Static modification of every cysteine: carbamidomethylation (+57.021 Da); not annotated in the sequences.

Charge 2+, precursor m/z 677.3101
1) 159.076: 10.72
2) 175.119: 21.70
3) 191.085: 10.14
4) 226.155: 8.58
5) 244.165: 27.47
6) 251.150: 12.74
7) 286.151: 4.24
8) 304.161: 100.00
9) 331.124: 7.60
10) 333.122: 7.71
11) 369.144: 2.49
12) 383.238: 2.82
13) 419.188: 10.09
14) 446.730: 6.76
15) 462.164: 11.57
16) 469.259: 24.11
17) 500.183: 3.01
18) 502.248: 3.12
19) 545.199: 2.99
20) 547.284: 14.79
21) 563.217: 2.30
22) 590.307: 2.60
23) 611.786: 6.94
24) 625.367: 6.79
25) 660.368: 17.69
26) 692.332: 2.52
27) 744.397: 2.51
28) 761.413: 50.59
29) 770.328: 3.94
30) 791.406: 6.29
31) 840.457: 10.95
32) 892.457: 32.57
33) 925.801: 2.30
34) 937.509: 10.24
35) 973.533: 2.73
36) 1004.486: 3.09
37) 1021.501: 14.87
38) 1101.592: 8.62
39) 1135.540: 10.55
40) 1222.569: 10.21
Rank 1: MSNEMTIKDER (firm)
PTMs: none; Formula: C53H92N16O21S2; Calculated mass: 1352.6064 Da; Precursor mass error: -0.6 ppm; Matched intensity: 68%; Bonds covered: 10 of 10; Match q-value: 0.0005; Source protein: Uncharacterized protein (LOC106570873, A0ABM3CXL7); Residues: 248-258; Observed mass: 1352.606 Da; Order not shown by the fragments: none
Fragment assignments: 175.119 y1 | 304.161 y2 | 419.188 y3 | 547.284 y4 | 660.368 y5 | 761.413 y6 | 892.457 y7 | 446.730 y7++ | 1021.501 y8 | 1135.540 y9 | 1222.569 y10 | 611.786 y10++ | 333.122 b3 | 462.164 b4 | 286.151 y2-H2O | 502.248 y8-H2O++ | 191.085 a2 | 331.124 internal SNE

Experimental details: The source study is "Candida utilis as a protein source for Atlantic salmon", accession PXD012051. Sampled organism(s): Salmo salar. The proteins underwent trypsin digestion. Recorded on Q Exactive.